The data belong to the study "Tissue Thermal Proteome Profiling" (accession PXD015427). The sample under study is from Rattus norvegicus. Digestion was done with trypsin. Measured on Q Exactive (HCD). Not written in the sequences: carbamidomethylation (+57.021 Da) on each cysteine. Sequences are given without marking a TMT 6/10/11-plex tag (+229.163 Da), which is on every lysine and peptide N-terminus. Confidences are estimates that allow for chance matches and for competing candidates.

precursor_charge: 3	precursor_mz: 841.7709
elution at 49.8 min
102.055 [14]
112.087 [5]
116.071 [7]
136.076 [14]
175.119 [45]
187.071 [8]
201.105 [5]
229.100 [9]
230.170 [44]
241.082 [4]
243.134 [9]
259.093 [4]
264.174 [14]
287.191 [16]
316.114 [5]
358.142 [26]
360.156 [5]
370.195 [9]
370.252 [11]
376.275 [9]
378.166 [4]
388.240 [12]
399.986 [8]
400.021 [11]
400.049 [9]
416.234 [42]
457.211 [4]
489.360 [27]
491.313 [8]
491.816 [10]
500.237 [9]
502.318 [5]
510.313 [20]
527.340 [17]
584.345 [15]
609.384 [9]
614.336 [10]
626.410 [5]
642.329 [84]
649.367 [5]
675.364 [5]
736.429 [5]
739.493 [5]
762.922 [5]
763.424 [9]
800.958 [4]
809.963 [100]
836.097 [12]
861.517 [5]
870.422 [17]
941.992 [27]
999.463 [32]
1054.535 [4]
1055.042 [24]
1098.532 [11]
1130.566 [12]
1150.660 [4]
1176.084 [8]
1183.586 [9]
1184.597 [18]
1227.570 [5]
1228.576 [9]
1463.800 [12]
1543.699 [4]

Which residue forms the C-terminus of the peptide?
Arginine [R].

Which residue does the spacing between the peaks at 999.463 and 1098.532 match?
It works out to 99.069, which fits valine (V) (residue mass 99.068).

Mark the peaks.
mz,ion
102.055,imm E
112.087,imm R-NH3
175.119,y1
187.071,int. EG
201.105,int. PM-CO
229.100,int. PM
230.170,whole tag
241.082,int. EE-H2O
243.134,int. EL
259.093,int. EE
264.174,y4^2
287.191,b1
316.114,int. EEG
358.142,int. EPM
360.156,int. MEV
370.252,y6^2
388.240,a2
416.234,b2
457.211,int. PMEV
491.313,y8^2
491.816,y8^2 iso1
510.313,y4-NH3
527.340,y4
584.345,y10^2
609.384,y5-NH3
614.336,a4
626.410,y5
642.329,b4
739.493,y6
762.922,y13^2
836.097,precursor-NH3^3
870.422,b6
999.463,b7
1054.535,y18^2
1098.532,b8
1150.660,y10-NH3
1227.570,b9

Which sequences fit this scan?
GEPEPMEVEEGELEIVPVRR
P(correct): 99%

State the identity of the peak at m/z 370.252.
Peak m/z 370.252 -> y6^2: the last 6 residues (IVPVRR), charge 2+.